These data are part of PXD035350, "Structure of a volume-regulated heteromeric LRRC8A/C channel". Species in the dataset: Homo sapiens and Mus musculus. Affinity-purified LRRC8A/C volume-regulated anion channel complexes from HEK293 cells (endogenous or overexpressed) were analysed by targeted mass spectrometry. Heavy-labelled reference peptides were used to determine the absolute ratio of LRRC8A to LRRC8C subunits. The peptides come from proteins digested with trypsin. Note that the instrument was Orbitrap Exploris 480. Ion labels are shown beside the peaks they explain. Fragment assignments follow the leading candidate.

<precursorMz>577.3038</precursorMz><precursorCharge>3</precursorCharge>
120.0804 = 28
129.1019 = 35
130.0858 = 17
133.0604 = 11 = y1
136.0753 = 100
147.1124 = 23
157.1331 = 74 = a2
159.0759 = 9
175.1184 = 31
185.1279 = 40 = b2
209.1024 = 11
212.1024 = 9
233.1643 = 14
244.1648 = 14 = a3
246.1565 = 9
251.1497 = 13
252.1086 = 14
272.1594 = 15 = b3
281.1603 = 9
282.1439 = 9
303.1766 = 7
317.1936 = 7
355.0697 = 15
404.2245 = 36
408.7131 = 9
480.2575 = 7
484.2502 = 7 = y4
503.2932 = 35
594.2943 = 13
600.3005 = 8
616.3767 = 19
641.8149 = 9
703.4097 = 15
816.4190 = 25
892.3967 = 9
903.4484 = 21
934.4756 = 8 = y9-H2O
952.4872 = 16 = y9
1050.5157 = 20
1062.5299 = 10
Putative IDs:
* LASALAHNPNSGLHTIN, probability 80%
Neutral mass: 1728.890 Da